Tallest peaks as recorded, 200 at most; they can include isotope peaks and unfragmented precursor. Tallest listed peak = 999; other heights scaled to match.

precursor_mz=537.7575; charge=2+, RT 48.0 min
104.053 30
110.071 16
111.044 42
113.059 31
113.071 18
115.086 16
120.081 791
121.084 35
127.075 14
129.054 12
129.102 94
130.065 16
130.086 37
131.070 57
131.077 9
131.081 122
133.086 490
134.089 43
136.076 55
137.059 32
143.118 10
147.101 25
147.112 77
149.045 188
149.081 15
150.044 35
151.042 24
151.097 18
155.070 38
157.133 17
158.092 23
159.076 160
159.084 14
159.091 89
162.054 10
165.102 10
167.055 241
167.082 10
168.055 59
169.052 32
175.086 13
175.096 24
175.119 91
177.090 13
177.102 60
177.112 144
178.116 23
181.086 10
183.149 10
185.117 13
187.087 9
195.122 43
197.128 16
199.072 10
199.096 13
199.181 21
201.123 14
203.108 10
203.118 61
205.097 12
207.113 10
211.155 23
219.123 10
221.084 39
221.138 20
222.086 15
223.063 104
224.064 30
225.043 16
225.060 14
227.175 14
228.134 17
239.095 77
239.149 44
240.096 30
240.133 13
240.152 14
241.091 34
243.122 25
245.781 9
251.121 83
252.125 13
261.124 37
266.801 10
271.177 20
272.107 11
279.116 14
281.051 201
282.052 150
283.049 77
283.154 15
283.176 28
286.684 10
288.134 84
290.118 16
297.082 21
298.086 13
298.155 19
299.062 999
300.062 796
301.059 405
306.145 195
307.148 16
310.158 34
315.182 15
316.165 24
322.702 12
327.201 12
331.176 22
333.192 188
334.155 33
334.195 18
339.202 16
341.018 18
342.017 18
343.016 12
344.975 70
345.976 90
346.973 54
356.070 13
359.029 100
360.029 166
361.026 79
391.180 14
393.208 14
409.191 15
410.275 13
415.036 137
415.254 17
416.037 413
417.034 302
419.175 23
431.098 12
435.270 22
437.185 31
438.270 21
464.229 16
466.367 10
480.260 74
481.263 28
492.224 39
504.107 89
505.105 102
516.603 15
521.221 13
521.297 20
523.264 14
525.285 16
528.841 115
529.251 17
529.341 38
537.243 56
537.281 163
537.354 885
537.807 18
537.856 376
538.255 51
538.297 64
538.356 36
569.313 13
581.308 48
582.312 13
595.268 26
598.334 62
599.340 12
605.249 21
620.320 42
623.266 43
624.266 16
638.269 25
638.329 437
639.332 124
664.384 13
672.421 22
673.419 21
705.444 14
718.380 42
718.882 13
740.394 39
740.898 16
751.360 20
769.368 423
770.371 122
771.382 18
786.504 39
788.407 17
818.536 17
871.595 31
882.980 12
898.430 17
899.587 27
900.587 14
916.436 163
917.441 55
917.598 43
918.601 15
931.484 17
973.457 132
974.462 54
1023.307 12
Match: TGFMGTFWK, 0.99
Mods: none
Elemental formula: C52H71N11O12S
Bonds covered: 8 of 8
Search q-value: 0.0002
Source protein: Protein kish (ksh, Q9VWH8)
Residues: 37-45
Organism: Drosophila melanogaster
Measured neutral mass: 1073.500 Da
Explained peaks: F immonium 120.081; y(5)+ 638.329; y(6)+ 769.368; b(3)+ 306.145; y(2)+ 333.192; y(7)+ 916.436; b(2)+ 159.076; y(8)+ 973.457; y(5)+ iso1 639.332; y(6)+ iso1 770.371; a(2)+ 131.081; y(1)-H2O+ 129.102; W immonium 159.091; b(3)-H2O+ 288.134; y(1)+ 147.112; y(3)+ 480.260; y(7)+ iso1 917.441; y(8)+ iso1 974.462; y(4)+ 581.308; y(5)-H2O+ 620.320; int GTFW 492.224; y(1)-NH3+ 130.086; F immonium iso1 121.084; b(4)+ 437.185; M immonium 104.053; y(3)+ iso1 481.263; y(2)-NH3+ 316.165; b(4)-H2O+ 419.175; y(6)-H2O+ 751.360; y(2)+ iso1 334.195; y(7)-H2O+ 898.430; b(3)+ iso1 307.148; int MGT 290.118; y(2)-H2O+ 315.182; a(4)+ 409.191; y(4)+ iso1 582.312; int MGT-H2O 272.107

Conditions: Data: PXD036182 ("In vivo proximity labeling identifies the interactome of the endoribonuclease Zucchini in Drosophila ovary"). The sample was prepared from Drosophila melanogaster. Sample details: material: ovary; extract: streptavidin-enriched biotinylated peptides. The sample was digested using trypsin. Recorded with HCD fragmentation (instrument: Orbitrap Eclipse).